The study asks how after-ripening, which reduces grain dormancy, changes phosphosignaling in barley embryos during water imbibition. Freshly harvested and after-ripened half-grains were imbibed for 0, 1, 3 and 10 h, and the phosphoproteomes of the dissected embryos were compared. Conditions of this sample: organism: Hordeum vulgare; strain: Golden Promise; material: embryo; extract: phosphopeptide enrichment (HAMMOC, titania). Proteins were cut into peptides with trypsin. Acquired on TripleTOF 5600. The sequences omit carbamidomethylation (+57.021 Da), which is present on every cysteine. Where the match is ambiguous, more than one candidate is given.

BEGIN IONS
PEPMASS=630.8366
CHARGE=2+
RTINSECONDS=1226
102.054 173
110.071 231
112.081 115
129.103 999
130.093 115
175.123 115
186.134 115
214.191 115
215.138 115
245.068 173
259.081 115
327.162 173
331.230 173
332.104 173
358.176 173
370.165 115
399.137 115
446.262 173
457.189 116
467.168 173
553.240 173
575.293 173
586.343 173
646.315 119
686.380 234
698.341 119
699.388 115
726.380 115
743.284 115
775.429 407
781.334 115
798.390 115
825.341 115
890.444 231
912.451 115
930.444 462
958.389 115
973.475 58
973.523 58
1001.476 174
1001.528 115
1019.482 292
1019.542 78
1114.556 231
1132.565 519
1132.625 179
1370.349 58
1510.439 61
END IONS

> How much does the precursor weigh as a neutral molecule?
Taking the proton mass 1.00728 off the m/z and then multiplying by 2 gives 1259.659 Da.

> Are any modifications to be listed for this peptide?
No, none to report.

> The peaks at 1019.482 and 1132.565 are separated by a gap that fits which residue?
Gap of 113.083 observed, consistent with residue mass 113.084 for leucine or isoleucine (L/I).

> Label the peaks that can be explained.
331.23	y3 +AIK
446.26	y4 +D
575.29	y5 +E
775.43	y7 +SI
890.44	y8 +D
1019.48	y9 +E
1132.57	y10 +I
686.38	b6
930.44	b8 +ED
1001.48	b9 +A
1114.56	b10 +I
129.10	y1-H2O
798.39	b7-NH3
214.19	a2
973.48	a9
102.05	immonium E

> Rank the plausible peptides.
KIEDSIEDAIK (confident, 99%)